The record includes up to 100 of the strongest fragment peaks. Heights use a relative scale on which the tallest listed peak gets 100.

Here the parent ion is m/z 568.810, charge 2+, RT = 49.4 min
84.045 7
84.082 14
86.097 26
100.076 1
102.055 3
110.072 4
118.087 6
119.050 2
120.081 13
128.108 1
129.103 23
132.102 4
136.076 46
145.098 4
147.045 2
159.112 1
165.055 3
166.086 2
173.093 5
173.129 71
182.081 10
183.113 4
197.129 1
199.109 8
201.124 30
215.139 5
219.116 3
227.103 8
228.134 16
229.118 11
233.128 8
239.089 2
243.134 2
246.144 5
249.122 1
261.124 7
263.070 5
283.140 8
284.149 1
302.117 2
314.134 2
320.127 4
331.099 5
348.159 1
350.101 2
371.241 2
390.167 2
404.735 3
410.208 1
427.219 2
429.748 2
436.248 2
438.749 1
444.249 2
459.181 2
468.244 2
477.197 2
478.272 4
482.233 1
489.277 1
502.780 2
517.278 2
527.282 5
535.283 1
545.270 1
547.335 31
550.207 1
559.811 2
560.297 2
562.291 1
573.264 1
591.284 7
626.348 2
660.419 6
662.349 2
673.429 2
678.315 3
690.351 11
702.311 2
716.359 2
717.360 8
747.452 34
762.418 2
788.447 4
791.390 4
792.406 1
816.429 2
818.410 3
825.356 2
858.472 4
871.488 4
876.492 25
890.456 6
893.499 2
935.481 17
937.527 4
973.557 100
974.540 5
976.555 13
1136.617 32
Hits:
- YPESIPRKF, 99%
Monoisotopic mass: 1135.6026 Da | Backbone bonds with an ion: 6 of 8 | Measured neutral mass: 1135.605 Da
Fragment ions: y1 (166.086); y4 (547.335); y5 (660.419); y6 (747.452); y7 (876.492); y7^2 (438.749); y8 (973.557); b2 (261.124); b3 (390.167); b4 (477.197); y7-H2O (858.472); y7-H2O^2 (429.748); y8-H2O^2 (478.272); b4-H2O (459.181); a2 (233.128); parent-H2O^2 (559.811); parent-NH3^2 (560.297); parent (1136.617); internal PE-CO (199.109); internal PE (227.103); internal PES (314.134); internal PESI (427.219); imm(E-H2O) (84.045); imm(K-NH3) (84.082); imm(L/I) (86.097); imm(E) (102.055); imm(F) (120.081); imm(Y) (136.076)
Probably co-isolated: TVM[+15.9949]DSKIVQV [z=2] - y1 (118.087); b2 (201.124); y2 (246.144); b3 (348.159); y6 (673.429); b6 (678.315); y7 (788.447); y8 (935.481)

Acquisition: The sample derives from Homo sapiens. Sample conditions: extract: MHC class I immunoprecipitated peptides. Protease: none. Recorded on orbitrap.